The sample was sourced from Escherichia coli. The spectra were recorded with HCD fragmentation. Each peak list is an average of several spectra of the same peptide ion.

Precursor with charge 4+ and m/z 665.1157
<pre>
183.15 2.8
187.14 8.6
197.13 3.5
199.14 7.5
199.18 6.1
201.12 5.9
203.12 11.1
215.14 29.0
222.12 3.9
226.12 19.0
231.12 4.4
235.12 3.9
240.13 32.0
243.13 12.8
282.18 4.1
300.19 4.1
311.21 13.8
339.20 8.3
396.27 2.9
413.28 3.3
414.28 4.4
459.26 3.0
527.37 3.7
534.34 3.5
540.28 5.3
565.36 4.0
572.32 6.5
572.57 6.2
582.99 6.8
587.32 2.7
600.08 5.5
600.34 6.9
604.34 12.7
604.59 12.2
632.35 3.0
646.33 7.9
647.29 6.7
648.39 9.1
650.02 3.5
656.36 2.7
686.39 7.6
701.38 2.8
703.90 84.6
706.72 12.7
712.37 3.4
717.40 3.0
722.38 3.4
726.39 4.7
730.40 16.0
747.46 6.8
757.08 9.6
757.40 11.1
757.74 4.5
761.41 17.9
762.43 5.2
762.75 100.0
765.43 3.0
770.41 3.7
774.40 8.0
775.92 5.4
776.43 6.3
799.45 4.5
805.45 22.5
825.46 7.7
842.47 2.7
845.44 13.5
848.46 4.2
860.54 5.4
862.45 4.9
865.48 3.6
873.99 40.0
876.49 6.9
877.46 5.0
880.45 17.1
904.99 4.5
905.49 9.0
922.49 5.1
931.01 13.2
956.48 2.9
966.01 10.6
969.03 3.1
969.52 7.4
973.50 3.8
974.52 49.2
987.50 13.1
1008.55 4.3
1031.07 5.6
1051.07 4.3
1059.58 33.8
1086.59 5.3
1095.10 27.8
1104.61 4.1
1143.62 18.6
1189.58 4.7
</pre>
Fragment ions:
* 215.14 = a2
* 226.12 = int. PAG
* 243.13 = b2
* 339.20 = int. PAGI
* 534.34 = y4
* 572.57 = y20^4
* 582.99 = y14^3
* 604.59 = y21^4
* 648.39 = y5
* 703.90 = y11^2
* 747.46 = y6
* 761.41 = y12^2
* 825.46 = y13^2
* 860.54 = y7
* 865.48 = y14-NH3^2
* 873.99 = y14^2
* 922.49 = y15-H2O^2
* 966.01 = y16-H2O^2
* 1051.07 = y18-H2O^2
* 1086.59 = y9-NH3
Interpretation: IEKPAGISN(deam)PKDFRNEIVNFVLR 90%
Modifications: deamidation on N9; Elemental formula: C120H193N33O35; Calculated mass: 2656.4337 Da; Share of listed intensity explained: 30%; Protein: Serine/threonine kinase YeaG (yeaG, P0ACY3); Organism: Escherichia coli; Order not fixed by the main ion series: I1-E2, P4-N9, F13-E16, F20-R23